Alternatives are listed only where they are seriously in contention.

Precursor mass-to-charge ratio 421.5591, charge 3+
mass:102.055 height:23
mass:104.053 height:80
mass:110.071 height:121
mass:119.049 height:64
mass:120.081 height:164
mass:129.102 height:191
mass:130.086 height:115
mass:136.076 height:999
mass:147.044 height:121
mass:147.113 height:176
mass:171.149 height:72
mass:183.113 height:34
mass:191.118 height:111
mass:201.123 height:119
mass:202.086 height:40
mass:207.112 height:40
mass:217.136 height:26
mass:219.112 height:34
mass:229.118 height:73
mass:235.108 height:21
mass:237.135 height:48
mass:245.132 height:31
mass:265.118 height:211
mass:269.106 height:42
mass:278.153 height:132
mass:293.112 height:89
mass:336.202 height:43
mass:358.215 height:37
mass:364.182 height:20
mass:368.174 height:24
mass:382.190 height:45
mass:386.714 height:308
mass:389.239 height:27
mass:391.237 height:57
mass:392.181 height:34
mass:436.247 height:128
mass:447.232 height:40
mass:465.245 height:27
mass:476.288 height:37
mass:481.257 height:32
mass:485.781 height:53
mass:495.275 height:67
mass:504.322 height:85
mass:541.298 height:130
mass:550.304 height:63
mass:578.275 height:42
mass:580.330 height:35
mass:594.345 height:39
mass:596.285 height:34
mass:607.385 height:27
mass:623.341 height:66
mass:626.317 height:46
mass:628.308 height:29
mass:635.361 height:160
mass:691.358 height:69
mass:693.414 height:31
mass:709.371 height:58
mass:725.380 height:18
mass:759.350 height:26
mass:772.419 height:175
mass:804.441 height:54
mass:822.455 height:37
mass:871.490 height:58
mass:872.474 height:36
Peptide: YEVVHMLLMK
Posterior probability: 99%
Modified residues: none
Molecular formula: C58H95N13O14S2
Calculated mass: 1261.6563 Da
Precursor mass error: -0.6 ppm
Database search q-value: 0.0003
Neutral mass: 1261.655 Da
Residues the ladder does not order: none
Peak assignments:
* 102.055 = E immonium
* 104.053 = M immonium
* 110.071 = H immonium
* 129.102 = y1-H2O
* 130.086 = y1-NH3
* 136.076 = Y immonium
* 147.113 = y1
* 201.123 = internal EV-CO
* 217.136 = internal ML-CO
* 229.118 = internal EV
* 237.135 = internal VH
* 245.132 = internal ML
* 265.118 = a2
* 269.106 = internal HM
* 278.153 = y2
* 293.112 = b2
* 336.202 = internal VVH
* 358.215 = internal MLL
* 368.174 = internal VHM
* 382.190 = internal HML
* 386.714 = y6++
* 391.237 = y3
* 392.181 = b3
* 436.247 = y7++
* 465.245 = internal EVVH
* 481.257 = internal VHML
* 485.781 = y8++
* 495.275 = internal HMLL
* 504.322 = y4
* 541.298 = y9-H2O++
* 550.304 = y9++
* 628.308 = b5
* 635.361 = y5
* 759.350 = b6
* 772.419 = y6
* 871.490 = y7

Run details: Spectra from Orbitrap Fusion ETD, fragmentation method HCD. Material: synthetic peptides.